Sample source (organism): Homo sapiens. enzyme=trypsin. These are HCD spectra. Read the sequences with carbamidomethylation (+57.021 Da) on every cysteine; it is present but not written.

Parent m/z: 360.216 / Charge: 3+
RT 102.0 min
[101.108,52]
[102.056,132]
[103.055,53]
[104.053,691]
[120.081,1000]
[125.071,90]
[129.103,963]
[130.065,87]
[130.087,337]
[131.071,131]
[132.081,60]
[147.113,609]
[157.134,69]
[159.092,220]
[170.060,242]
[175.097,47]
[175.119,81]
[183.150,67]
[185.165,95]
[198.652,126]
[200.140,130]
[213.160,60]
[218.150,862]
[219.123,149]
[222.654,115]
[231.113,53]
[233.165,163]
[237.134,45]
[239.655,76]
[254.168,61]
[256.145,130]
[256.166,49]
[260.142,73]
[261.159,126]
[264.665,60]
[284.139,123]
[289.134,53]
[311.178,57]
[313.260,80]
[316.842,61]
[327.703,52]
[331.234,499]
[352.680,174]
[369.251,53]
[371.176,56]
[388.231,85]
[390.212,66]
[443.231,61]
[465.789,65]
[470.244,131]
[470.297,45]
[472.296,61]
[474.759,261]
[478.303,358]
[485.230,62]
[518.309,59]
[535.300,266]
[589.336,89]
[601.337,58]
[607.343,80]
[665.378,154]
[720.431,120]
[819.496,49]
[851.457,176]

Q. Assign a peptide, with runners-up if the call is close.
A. MKVLEFLAK - 99%

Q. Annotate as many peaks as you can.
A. 147.113 = y1 | 218.150 = y2 | 331.234 = y3 | 478.303 = y4 | 239.655 = y4²⁺ | 607.343 = y5 | 720.431 = y6 | 819.496 = y7 | 260.142 = b2 | 472.296 = b4 | 601.337 = b5 | 129.103 = y1-H2O | 130.087 = y1-NH3 | 200.140 = y2-H2O | 589.336 = y5-H2O | 465.789 = y8-NH3²⁺ | 185.165 = int. VL-CO | 213.160 = int. VL | 233.165 = int. FL-CO | 261.159 = int. FL | 470.297 = int. KVLE | 101.108 = K immonium | 102.056 = E immonium | 104.053 = M immonium | 120.081 = F immonium

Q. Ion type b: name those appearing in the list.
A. b2, b4 and b5.